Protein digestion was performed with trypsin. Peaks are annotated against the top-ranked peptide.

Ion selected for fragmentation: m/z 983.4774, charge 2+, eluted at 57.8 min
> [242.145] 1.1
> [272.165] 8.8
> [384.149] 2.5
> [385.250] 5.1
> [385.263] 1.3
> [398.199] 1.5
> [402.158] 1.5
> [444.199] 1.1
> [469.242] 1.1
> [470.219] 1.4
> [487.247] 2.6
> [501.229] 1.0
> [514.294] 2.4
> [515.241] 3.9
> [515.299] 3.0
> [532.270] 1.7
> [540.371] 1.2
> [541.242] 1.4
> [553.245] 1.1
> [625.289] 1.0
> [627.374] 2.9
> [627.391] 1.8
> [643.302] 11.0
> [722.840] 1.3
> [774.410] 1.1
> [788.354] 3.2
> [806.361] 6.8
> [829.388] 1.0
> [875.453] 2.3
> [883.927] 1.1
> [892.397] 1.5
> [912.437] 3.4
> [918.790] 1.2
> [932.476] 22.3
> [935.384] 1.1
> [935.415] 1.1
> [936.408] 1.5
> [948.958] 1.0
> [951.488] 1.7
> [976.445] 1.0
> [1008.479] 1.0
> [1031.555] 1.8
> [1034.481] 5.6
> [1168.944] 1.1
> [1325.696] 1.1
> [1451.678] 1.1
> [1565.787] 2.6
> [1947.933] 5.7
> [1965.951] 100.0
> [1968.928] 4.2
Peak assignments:
272.165: y2
385.250: y3
514.294: y4
627.374: y5
774.410: y6
875.453: y7
932.476: y8
1031.555: y9
883.927: y15++
912.437: y16++
402.158: b5
515.241: b6
643.302: b7
806.361: b8
935.415: b9
1034.481: b10
384.149: b5-H2O
625.289: b7-H2O
788.354: b8-H2O
487.247: a6
1965.951: precursor
Candidates: {"AAGSDLQYEVGTM(+15.99)IEIPR": "99%"}
Elemental formula: C84H136N22O30S
Precursor mass error: -5.6 ppm
Intensity explained: 80%
Bonds covered: 14 of 17
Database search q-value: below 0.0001
Neutral mass: 1964.940 Da
Residues the ladder does not order: S4-D5, P17-R18